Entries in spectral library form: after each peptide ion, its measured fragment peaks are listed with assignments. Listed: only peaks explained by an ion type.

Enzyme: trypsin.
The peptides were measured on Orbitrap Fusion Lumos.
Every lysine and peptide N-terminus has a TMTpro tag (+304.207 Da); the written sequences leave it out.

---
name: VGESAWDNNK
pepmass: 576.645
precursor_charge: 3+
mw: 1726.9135
peak_mz: [159.092, 305.214, 404.282, 451.321, 461.305, 565.364, 590.347, 659.370, 677.377, 679.408, 748.417, 777.409, 794.434]
int: [50, 41, 13, 100, 14, 92, 26, 28, 49, 14, 63, 11, 21]
assignment: ["imm. W", "cleaved tag", "b1", "y1", "b2", "y2", "b3", "b4-H2O", "b4", "y3", "b5", "y4-NH3", "y4"]
P(correct): 99%

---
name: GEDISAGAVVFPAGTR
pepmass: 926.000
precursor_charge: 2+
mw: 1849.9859
peak_mz: [175.118, 362.235, 484.249, 491.278, 501.275, 606.304, 631.315, 648.344, 691.393, 719.387, 747.412, 806.421, 846.475, 877.454, 916.991, 917.522, 934.478, 974.535, 1005.517, 1045.570, 1104.581, 1132.609, 1203.654, 1245.688, 1360.711]
int: [14, 17, 26, 14, 32, 87, 15, 28, 12, 38, 18, 15, 12, 19, 19, 13, 17, 27, 34, 24, 32, 39, 25, 100, 31]
assignment: ["y1", "b1", "y5-NH3", "b2", "y5", "b3", "y6-NH3", "y6", "a4", "b4", "y7", "b5", "y8", "b6", "precursor-H2O^2", "y9", "b7", "y10", "b8", "y11", "b9", "y12", "b10", "y13", "y14"]
P(correct): 99%